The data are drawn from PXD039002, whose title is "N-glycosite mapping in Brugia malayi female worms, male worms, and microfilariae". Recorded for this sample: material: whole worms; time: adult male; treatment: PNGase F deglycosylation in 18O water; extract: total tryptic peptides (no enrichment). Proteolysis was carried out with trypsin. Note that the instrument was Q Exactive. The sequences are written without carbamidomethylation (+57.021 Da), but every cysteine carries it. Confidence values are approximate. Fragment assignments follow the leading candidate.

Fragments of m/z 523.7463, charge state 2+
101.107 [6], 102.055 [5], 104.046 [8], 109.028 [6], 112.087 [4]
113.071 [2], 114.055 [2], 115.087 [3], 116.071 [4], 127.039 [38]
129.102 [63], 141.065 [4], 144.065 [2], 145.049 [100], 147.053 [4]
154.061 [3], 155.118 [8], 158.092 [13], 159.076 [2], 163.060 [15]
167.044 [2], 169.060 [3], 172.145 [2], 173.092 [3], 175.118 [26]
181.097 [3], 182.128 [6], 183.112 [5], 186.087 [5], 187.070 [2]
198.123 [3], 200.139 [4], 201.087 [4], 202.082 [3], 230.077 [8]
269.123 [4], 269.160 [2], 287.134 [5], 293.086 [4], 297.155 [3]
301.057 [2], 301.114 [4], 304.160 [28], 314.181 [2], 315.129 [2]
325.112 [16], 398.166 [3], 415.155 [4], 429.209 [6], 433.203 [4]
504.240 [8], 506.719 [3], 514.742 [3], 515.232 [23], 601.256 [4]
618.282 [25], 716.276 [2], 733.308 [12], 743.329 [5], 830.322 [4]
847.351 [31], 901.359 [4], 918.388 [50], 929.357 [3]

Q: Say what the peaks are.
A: a1 = 101.107, imm. E = 102.055, imm. R-NH3 = 112.087, y1-NH3 = 158.092, a2 = 172.145, internal-AE-CO = 173.092, y1 = 175.118, b2-H2O = 182.128, b2-NH3 = 183.112, internal-AN = 186.087, b2 = 200.139, internal-AE = 201.087, internal-ND-CO = 202.082, internal-ND = 230.077, y2-NH3 = 287.134, b3-NH3 = 297.155, internal-AND = 301.114, y2 = 304.160, b3 = 314.181, internal-NAE = 315.129, internal-ANDN = 415.155, b4 = 429.209, y3 = 433.203, y4 = 504.240, precursor-H2O^2+ = 514.742, precursor-NH3^2+ = 515.232, y5-NH3 = 601.256, y5 = 618.282, y6-NH3 = 716.276, y6 = 733.308, b7 = 743.329, y7-NH3 = 830.322, y7 = 847.351, y8-NH3 = 901.359, y8 = 918.388

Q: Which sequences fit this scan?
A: KANDNAEER
Estimated confidence: 99%

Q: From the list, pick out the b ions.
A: b2, b3, b4 and b7.

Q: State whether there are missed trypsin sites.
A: 1, C-terminal to K1.

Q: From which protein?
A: Major antigen, putative (Bma-lfi-1.1, A0A4E9FCT2), residues 525 to 533; number of other genes with the same peptide: 1.

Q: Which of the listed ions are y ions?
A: y1, y2, y3, y4, y5, y6, y7 and y8.